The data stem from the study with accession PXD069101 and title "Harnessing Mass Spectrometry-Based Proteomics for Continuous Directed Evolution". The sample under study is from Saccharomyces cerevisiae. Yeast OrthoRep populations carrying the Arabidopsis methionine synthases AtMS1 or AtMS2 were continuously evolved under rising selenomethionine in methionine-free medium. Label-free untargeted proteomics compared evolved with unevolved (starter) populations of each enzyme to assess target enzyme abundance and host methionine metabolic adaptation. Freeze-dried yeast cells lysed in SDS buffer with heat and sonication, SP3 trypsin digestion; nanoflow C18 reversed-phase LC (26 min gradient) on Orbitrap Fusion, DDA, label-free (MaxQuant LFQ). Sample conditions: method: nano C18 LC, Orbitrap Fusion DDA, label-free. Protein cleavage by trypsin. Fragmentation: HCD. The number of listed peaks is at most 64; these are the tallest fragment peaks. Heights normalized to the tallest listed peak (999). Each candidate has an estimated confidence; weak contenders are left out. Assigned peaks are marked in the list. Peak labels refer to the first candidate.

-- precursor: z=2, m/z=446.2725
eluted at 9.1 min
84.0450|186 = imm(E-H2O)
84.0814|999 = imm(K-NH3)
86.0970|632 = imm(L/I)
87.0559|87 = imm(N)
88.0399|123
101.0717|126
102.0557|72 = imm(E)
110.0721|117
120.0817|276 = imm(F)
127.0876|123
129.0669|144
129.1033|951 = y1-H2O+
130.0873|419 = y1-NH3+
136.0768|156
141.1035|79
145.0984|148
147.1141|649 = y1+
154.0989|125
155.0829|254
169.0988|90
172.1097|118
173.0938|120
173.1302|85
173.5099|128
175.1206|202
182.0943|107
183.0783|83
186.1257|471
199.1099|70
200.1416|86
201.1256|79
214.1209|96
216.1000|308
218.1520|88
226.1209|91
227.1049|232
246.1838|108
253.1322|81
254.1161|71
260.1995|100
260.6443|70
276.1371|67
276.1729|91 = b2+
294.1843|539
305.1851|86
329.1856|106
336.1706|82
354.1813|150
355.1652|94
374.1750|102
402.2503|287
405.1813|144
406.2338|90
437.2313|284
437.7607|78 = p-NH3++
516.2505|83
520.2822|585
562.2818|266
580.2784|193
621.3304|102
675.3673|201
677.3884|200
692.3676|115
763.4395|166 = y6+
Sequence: KFIELNK (very low, 25%); or KFQLVEK (very low, 15%)
Observed mass: 890.530 Da